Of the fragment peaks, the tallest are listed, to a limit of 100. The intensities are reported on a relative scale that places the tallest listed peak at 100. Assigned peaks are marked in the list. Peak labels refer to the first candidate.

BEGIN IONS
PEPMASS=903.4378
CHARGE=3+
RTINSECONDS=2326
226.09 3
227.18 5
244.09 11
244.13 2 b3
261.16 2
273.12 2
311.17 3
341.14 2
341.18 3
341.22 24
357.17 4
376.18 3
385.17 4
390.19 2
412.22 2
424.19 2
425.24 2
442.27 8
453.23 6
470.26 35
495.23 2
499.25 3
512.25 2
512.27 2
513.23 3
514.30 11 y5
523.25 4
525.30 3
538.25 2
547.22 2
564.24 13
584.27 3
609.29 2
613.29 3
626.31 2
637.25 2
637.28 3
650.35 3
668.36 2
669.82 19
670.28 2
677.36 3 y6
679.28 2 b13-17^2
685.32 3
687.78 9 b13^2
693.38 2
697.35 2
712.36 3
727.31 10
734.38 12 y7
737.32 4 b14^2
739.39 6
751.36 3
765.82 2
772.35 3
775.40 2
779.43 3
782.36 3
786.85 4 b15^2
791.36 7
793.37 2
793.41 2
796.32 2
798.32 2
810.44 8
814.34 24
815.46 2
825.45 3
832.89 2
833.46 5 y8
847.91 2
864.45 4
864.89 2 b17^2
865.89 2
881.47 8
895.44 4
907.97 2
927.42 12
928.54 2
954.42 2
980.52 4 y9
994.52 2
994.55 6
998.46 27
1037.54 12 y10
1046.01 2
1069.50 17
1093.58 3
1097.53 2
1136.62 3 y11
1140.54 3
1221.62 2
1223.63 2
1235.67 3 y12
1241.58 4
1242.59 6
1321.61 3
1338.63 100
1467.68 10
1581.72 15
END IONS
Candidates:
- GVSATSTESHC(cam)EQVVVGFVGYPNVGK (probable, 90%)
Monoisotopic mass: 2707.2912 Da; Share of listed intensity explained: 12%; Bond coverage: 10 of 25; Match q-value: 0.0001

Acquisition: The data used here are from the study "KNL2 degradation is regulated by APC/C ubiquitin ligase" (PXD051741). Biological source: Arabidopsis thaliana. GS-tagged KNL2 was affinity-purified on IgG magnetic beads from PSB-D cell extracts, separated by SDS-PAGE, and the gel lanes were sliced and digested in-gel with trypsin. Peptides were run on a C18 nanoLC coupled to a maXis plus UHR-QTOF with DDA and CID. The sample was digested using trypsin. Measured on maXis.